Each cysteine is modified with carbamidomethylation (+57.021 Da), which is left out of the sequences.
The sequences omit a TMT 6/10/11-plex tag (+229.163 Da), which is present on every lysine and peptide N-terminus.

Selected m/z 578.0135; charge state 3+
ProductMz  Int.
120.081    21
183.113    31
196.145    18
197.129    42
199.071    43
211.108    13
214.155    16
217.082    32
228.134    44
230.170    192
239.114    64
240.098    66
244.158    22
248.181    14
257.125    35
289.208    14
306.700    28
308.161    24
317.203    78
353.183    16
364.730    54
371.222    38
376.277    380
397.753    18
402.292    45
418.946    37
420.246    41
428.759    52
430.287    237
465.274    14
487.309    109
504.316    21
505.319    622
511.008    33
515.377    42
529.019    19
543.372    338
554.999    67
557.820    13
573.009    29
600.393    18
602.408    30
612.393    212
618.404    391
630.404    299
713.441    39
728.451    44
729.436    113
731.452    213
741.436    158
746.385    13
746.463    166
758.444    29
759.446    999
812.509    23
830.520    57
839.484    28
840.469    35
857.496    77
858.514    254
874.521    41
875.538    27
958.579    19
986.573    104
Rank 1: SLLSEVQQLEK
Estimated confidence: 99%
Modifications: only the fixed ones; Error: +0.2 ppm; Explained intensity: 86%; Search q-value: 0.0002; Species: Rattus norvegicus; Measured neutral mass: 1731.019 Da
Peak annotations: 759.45: b5 | 505.32: y2 | 618.40: y3 | 376.28: y1 | 543.37: b3 | 630.40: b4 | 858.51: b6 | 430.29: b2 | 731.45: a5 | 612.39: b4-H2O | 230.17: cleaved tag | 746.46: y4 | 741.44: b5-H2O | 729.44: y4-NH3 | 487.31: y2-H2O | 986.57: b7 | 317.20: b1 | 857.50: y5-NH3 | 830.52: a6 | 364.73: y4-H2O 2+ | 428.76: y5-H2O 2+ | 402.29: a2 | 228.13: int. VQ | 728.45: y4-H2O | 199.07: int. SE-H2O | 515.38: a3 | 874.52: y5 | 257.13: int. QQ | 217.08: int. SE | 602.41: a4 | 244.16: y2-H2O 2+ | 958.58: a7 | 600.39: y3-H2O | 289.21: a1

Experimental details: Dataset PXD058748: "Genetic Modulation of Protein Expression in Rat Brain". In terms of species, the sample is from Rattus norvegicus. Experimental condition: material: whole brain. The protein sample was treated with trypsin for digestion. Acquisition details: instrument Orbitrap Fusion, fragmentation HCD.